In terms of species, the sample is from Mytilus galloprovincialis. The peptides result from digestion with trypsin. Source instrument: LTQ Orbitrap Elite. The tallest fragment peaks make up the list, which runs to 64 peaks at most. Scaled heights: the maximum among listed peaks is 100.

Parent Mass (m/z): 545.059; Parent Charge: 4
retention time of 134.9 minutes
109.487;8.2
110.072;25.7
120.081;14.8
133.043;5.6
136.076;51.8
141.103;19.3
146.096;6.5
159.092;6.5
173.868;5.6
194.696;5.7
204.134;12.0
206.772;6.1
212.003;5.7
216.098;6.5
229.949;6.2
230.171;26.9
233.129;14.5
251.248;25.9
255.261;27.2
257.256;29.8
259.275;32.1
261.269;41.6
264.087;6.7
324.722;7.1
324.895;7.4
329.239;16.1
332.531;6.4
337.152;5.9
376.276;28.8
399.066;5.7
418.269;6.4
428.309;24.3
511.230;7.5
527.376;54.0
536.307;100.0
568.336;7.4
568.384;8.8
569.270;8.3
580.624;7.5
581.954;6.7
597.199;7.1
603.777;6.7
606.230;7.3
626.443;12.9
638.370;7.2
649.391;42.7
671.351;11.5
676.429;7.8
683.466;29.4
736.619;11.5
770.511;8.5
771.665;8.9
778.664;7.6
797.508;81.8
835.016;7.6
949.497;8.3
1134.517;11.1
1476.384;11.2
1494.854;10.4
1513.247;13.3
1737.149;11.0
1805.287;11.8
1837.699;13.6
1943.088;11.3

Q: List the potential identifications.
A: (tmt)-VVVVGNPANTNAYIC(cam)K(tmt)
Certainty: 0.99

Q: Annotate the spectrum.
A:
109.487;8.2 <?>
110.072;25.7 <?>
120.081;14.8 <?>
133.043;5.6 <immonium C(cam)>
136.076;51.8 <immonium Y>
141.103;19.3 <?>
146.096;6.5 <?>
159.092;6.5 <?>
173.868;5.6 <?>
194.696;5.7 <?>
204.134;12.0 <?>
206.772;6.1 <?>
212.003;5.7 <?>
216.098;6.5 <NT internal>
229.949;6.2 <?>
230.171;26.9 <tag ion>
233.129;14.5 <?>
251.248;25.9 <?>
255.261;27.2 <?>
257.256;29.8 <?>
259.275;32.1 <?>
261.269;41.6 <?>
264.087;6.7 <?>
324.722;7.1 <?>
324.895;7.4 <?>
329.239;16.1 <b1>
332.531;6.4 <?>
337.152;5.9 <?>
376.276;28.8 <y1>
399.066;5.7 <?>
418.269;6.4 <?>
428.309;24.3 <b2>
511.230;7.5 <?>
527.376;54.0 <b3>
536.307;100.0 <y2>
568.336;7.4 <?>
568.384;8.8 <?>
569.270;8.3 <PANTNA internal>
580.624;7.5 <?>
581.954;6.7 <?>
597.199;7.1 <?>
603.777;6.7 <?>
606.230;7.3 <?>
626.443;12.9 <b4>
638.370;7.2 <?>
649.391;42.7 <y3>
671.351;11.5 <?>
676.429;7.8 <?>
683.466;29.4 <b5>
736.619;11.5 <?>
770.511;8.5 <?>
771.665;8.9 <?>
778.664;7.6 <?>
797.508;81.8 <b6>
835.016;7.6 <?>
949.497;8.3 <?>
1134.517;11.1 <?>
1476.384;11.2 <?>
1494.854;10.4 <?>
1513.247;13.3 <?>
1737.149;11.0 <?>
1805.287;11.8 <?>
1837.699;13.6 <?>
1943.088;11.3 <?>

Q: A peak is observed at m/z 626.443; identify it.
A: The peak at m/z 626.443 is assigned to b4, which represents the first 4 residues (VVVV), charge 1+.

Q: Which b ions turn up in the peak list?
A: b1, b2, b3, b4, b5 and b6.

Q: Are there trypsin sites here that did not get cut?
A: There are none.